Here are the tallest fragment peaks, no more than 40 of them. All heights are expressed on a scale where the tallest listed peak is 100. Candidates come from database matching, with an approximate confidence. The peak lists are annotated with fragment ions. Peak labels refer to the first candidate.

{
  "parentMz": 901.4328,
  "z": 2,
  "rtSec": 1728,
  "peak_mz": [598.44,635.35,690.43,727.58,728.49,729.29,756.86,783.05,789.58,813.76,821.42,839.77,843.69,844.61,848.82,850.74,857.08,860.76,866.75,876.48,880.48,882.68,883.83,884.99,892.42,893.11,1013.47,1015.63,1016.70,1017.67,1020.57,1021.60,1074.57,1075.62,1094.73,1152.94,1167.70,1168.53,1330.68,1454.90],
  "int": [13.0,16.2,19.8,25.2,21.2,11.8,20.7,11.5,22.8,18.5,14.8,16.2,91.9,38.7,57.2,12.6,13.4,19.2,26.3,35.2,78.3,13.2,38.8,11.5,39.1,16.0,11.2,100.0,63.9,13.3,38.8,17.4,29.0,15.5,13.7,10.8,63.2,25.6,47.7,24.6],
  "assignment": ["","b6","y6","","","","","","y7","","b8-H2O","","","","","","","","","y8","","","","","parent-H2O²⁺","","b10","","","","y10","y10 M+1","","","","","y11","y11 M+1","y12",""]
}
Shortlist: {"AGETLYFGSSVTDNVNK": "90%"}
Monoisotopic mass: 1800.8530 Da
Precursor mass error: -1.1 ppm
Intensity explained: 30%
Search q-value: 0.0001

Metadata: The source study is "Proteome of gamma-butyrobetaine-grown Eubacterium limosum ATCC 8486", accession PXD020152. Taxon: Eubacterium limosum. Sample conditions: strain: ATCC 8486; genome: CP019962.1; material: cells; treatment: gamma-butyrobetaine as growth substrate; dose: 50 mM; medium: defined anaerobic low salt medium. The proteins had been digested by trypsin. Source instrument: Orbitrap Fusion. Fragment tolerance: 0.5 m/z.